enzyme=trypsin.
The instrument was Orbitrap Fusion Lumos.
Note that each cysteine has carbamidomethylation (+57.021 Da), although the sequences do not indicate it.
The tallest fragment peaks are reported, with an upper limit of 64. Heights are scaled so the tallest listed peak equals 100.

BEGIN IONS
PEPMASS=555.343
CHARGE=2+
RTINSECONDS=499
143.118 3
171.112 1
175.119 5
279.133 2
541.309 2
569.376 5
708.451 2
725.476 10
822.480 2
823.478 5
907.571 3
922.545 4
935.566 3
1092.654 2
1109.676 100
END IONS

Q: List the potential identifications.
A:
  GLVDRPLALR	firm

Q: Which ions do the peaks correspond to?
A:
- a2, 143.118
- b2, 171.112
- y1, 175.119
- b5, 541.309
- y5, 569.376
- y6-NH3, 708.451
- y6, 725.476
- b8, 822.480
- y7-NH3, 823.478
- a9, 907.571
- y8-NH3, 922.545
- b9, 935.566
- prec, 1109.676

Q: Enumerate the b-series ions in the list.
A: b2, b5, b8 and b9.

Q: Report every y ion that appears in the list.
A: y1, y5 and y6.

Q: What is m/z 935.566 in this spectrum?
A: That's b9 at m/z 935.566, in other words the first 9 residues (GLVDRPLAL), charge 1+.